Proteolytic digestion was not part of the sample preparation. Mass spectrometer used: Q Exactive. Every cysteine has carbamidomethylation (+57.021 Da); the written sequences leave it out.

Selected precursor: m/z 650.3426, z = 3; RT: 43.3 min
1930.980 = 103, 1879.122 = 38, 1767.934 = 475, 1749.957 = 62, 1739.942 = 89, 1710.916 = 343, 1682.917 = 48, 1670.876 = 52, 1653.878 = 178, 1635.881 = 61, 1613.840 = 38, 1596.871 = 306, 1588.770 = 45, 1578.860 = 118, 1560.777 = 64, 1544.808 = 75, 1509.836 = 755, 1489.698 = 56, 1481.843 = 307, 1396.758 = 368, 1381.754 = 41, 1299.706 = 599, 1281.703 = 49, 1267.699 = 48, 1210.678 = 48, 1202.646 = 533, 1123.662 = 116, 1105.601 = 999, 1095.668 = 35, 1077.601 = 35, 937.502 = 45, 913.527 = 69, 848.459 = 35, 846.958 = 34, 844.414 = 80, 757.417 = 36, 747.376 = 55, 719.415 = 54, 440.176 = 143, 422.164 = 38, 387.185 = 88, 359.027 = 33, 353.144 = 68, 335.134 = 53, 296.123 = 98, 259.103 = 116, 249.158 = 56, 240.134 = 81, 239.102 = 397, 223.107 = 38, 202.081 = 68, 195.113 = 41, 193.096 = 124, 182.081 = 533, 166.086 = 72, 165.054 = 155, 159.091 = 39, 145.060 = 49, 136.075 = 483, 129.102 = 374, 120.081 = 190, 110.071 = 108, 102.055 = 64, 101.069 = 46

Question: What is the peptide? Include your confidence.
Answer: KEEPPSLRPAPPPISGGGY (99%)

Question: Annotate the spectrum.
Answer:
- 102.055: immonium E
- 136.075: immonium Y
- 145.060: int(SG)
- 182.081: y1
- 195.113: int(PP)
- 202.081: int(SGG)
- 239.102: y2
- 240.134: b2-H2O
- 259.103: int(SGGG)
- 296.123: y3
- 335.134: y4-H2O
- 353.144: y4
- 387.185: b3
- 422.164: y5-H2O
- 440.176: y5
- 747.376: y8
- 844.414: y9
- 846.958: b17-H2O++
- 937.502: b8
- 1077.601: a10
- 1105.601: b10
- 1202.646: b11
- 1281.703: y13
- 1299.706: b12
- 1396.758: b13
- 1481.843: a14
- 1509.836: b14
- 1544.808: y16-H2O
- 1578.860: b15-H2O
- 1596.871: b15
- 1635.881: b16-H2O
- 1653.878: b16
- 1682.917: a17
- 1710.916: b17
- 1739.942: a18
- 1767.934: b18

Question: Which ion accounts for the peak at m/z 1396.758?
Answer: The peak at m/z 1396.758 is assigned to b13, which represents the first 13 residues (KEEPPSLRPAPPP), charge 1+.